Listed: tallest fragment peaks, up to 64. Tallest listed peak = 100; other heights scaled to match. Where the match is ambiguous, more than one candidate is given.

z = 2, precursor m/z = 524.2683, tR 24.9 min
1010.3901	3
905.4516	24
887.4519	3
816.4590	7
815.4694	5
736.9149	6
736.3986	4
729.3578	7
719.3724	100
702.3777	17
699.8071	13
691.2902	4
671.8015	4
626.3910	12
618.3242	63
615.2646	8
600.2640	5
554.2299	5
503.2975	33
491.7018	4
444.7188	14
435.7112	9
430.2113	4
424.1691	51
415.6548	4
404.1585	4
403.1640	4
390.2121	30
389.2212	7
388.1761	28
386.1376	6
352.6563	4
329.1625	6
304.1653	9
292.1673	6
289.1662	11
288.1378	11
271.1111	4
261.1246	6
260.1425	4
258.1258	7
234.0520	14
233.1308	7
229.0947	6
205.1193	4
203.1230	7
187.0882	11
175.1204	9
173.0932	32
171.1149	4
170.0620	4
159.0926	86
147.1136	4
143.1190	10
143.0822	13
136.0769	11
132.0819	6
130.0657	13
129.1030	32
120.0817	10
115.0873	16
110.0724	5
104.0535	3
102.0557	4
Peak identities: 175.1204: y1; 289.1662: y3; 390.2121: y4; 503.2975: y5; 618.3242: y6; 719.3724: y7; 905.4516: y8; 143.0822: b2; 329.1625: b3; 430.2113: b4; 444.7188: y8-NH3 2+; 115.0873: a2; 258.1258: int(AW); 260.1425: int(WT-CO); 288.1378: int(WT); 403.1640: int(WTD); 159.0926: imm(W)
Top hit: AAWTDITGGR (confidence 99%)
Molecular formula: C45H70N14O15
Protein match: Penicillin-binding protein 1A (SAMN02745219_01368, A0A1M6F5J0)
Precursor neutral mass: 1046.522 Da
Residues whose order the peaks leave open: none

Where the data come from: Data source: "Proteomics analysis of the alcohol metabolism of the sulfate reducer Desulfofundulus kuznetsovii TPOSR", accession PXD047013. The sample was sourced from Desulfofundulus sp. TPOSR. Sample conditions: strain: TPOSR (DSM 110707); genome: GCF_011393055.1; material: cells; treatment: methanol (20 mM) as electron donor; time: mid-exponential phase. For digestion, trypsin was used. MS/MS on Orbitrap Exploris 480, fragmentation by HCD.